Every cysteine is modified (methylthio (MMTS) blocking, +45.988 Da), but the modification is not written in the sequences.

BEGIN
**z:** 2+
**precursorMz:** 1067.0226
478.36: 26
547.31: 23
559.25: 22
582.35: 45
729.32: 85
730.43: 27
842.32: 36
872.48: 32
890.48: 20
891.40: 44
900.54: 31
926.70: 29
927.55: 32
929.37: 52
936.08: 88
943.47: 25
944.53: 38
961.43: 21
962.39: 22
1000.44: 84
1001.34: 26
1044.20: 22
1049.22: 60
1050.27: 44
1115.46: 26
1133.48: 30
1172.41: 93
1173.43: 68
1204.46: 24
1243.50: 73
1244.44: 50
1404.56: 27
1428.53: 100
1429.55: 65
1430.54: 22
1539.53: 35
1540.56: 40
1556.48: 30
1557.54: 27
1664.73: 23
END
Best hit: YVAGSVQGQAGDASLFIQNHA (confident, 99%)
Protein: Fructose-bisphosphate aldolase (BEMITA_LOCUS3829, A0A9P0A1T8) | Location: 343-363 | Observed mass: 2132.031 Da | Peptide ends: one end was not made by the enzyme | Stretches of unproven order: Y1-V2, G4-S5, G8-Q9, Q18-A21
Ions assigned: 582.35 y5, 729.32 y6 +F, 842.32 y7 +L, 929.37 y8 +S, 1000.44 y9 +A, 1115.46 y10 +D, 1172.41 y11 +G, 1243.50 y12 +A, 1428.53 y14 +GQ, 1556.48 y15 +Q, 900.54 y18(2+) +GSV, 936.08 y19(2+) +A, 478.36 b5, 890.48 b9, 961.43 b10 +A, 1133.48 b12 +GD, 1204.46 b13 +A, 1404.56 b15 +SL, 1664.73 b17 +FI, 559.25 b6-H2O, 943.47 b10-H2O, 730.43 y6 isotope, 1173.43 y11 isotope, 1244.44 y12 isotope, 1429.55 y14 isotope, 1557.54 y15 isotope

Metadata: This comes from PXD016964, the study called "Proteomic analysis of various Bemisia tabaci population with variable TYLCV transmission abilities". Source species: Bemisia tabaci. The sample: material: whole adult insects; medium: cotton seedlings. The enzyme used for digestion was trypsin. MS instrument: LTQ Orbitrap Velos. Expect fragment mass errors of up to 0.5 m/z.